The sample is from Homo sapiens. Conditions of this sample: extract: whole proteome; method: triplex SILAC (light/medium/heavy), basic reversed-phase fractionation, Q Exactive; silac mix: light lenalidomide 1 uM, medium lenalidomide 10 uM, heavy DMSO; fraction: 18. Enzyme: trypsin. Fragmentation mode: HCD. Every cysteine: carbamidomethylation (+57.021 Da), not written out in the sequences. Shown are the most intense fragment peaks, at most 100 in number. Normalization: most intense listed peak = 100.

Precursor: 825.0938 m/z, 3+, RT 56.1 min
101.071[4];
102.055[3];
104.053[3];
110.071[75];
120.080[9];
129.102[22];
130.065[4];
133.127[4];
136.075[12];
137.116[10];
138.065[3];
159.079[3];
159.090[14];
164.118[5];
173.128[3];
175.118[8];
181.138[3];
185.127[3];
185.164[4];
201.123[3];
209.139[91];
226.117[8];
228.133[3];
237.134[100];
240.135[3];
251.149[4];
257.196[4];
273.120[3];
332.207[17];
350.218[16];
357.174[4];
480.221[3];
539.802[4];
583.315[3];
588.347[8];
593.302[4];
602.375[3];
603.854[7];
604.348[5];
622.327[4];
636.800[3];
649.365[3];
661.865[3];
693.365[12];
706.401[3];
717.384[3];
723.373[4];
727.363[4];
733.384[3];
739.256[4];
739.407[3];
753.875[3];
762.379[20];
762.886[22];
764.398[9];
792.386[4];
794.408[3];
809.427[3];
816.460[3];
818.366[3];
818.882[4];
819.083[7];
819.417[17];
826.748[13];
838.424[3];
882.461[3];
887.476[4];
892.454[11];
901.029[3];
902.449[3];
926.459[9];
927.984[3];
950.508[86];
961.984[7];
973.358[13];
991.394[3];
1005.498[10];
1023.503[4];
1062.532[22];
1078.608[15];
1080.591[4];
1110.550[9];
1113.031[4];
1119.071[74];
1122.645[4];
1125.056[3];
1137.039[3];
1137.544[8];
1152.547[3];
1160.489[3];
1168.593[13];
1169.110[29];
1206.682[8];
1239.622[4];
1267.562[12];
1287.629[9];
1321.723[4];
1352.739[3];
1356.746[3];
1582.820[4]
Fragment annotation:
  175.118 y1 +R
  480.221 y4 +SSM
  593.302 y5 +L
  706.401 y6 +I
  950.508 y8 +PF
  1078.608 y9 +K
  539.802 y9++
  1206.682 y10 +K
  603.854 y10++
  1321.723 y11 +D
  926.459 y16++
  961.984 y17++ +A
  1005.498 y18++ +S
  1062.532 y19++ +N
  1119.071 y20++ +I
  1168.593 y21++ +V
  237.134 b2 +HV
  350.218 b3 +I
  622.327 b6 +NSA
  693.365 b7 +A
  764.398 b8 +A
  892.454 b9 +Q
  1023.503 b10 +M
  1152.547 b11 +E
  1267.562 b12 +D
  762.379 b14++ +KK
  717.384 y12-NH3++
  882.461 y15-NH3++
  1110.550 y20-NH3++
  332.207 b3-H2O
  753.875 b14-NH3++
  209.139 a2
  819.083 prec-H2O+++
  819.417 prec-NH3+++
  173.128 LS-CO internal
  201.123 LS internal
  228.133 IN internal
  257.196 KK internal
  273.120 NSA internal
  101.071 imm(Q)
  102.055 imm(E)
  104.053 imm(M)
  110.071 imm(H)
  120.080 imm(F)
  762.886 b14++ M+1
Match: HVINSAAAQMEDKKPFILSSMR
Posterior probability: 0.99
Other candidates: none
Mass error: -0.9 ppm | Matched intensity: 72% | Bonds covered: 18 of 21 | Source protein: Maestro heat-like repeat-containing protein family member 1 (MROH1, Q8NDA8) | Residues: 375-396 | Organism: Homo sapiens | Neutral mass: 2472.260 Da | Order not shown by the fragments: P15-F16, S19-M21